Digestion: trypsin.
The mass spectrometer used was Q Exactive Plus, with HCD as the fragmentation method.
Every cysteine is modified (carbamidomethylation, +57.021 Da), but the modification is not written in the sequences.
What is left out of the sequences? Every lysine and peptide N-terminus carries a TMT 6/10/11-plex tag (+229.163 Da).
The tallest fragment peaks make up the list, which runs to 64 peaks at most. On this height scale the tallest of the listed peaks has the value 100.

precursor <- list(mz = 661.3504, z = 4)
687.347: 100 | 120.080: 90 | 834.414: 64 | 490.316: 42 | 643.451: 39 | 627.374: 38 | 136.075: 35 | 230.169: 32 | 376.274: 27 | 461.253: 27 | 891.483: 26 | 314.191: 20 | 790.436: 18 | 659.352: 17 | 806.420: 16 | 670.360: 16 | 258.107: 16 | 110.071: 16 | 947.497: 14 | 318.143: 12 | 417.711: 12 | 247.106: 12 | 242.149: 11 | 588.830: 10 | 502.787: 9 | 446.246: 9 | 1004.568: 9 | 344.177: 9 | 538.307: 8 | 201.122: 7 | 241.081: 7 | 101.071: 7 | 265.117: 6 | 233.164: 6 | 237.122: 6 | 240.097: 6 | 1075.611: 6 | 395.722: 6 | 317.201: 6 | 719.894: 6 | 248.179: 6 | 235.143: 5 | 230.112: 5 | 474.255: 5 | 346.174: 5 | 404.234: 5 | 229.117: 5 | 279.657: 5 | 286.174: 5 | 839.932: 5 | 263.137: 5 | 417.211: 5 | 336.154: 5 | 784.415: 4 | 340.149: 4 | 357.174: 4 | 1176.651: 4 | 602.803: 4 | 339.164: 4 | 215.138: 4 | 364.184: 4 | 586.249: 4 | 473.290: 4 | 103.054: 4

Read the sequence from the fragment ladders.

With m/z 661.3504 and charge 4+, the precursor has a neutral mass of 2641.372 Da.

y series | from C-terminus | start H2O + H+ (19.018):
y1 376.274: +357.256 = K(+229.16)
y2 490.316: +114.042 = N
y3 627.374: +137.058 = H
y4 790.436: +163.062 = Y
y5 891.483: +101.047 = T
y6 1004.568: +113.085 = L/I
y7 1075.611: +71.043 = A
y8 1176.651: +101.040 = T
Delta mass, final y ion to intact peptide (MH+): 1465.73 = a gap, left open

From a start of one proton (1.007), the b ions read from the N-terminal end:
b1 317.201: +316.194 = S with the terminal +229.16
b2 404.234: +87.033 = S
b3 461.253: +57.019 = G
b5 687.347: +226.094 = a gap (could be E + P, in either order)
b6 834.414: +147.067 = F
b7 947.497: +113.083 = L/I

The complement of y 1176.651 lies 519.24 from b 947.497: a gap, left open

The steps fix SSG(226.094 Da)FL(519.24 Da)TALTYHNK, where a mass stands for residues that they leave open. Any L could be I.

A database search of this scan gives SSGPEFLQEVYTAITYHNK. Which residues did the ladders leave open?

Gap 226.094 -> PE (226.095)
Gap 519.24 -> QEVY (519.233)
The whole peptide comes to 2641.379 Da, against 2641.372 measured.

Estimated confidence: near certain, 99%
Ion assignments:
y1+	376.274
y2+	490.316
y3+	627.374
y3++	314.191
y4+	790.436
y4++	395.722
y5+	891.483
y5++	446.246
y6+	1004.568
y6++	502.787
y7+	1075.611
y7++	538.307
y8+	1176.651
y8++	588.830
y9++	670.360
y10++	719.894
y11++	784.415
b1+	317.201
b2+	404.234
b3+	461.253
b5+	687.347
b6+	834.414
b7+	947.497
y2-NH3+	473.290
y12-NH3++	839.932
a5+	659.352
a6+	806.420
internal EV-CO	201.122
internal IT	215.138
internal EV	229.117
internal QE-CO	230.112
internal VY-CO	235.143
internal YT-CO	237.122
internal QE-H2O	240.097
internal LQ	242.149
internal YT-H2O	247.106
internal QE	258.107
internal VY	263.137
internal YT	265.117
internal TAI	286.174
internal YTA-H2O	318.143
internal YTA	336.154
internal QEV-H2O	339.164
internal VYT-H2O	346.174
internal QEV	357.174
internal VYT	364.184
Imm-Q	101.071
Imm-H	110.071
Imm-F	120.080
Imm-Y	136.075
cleaved tag	230.169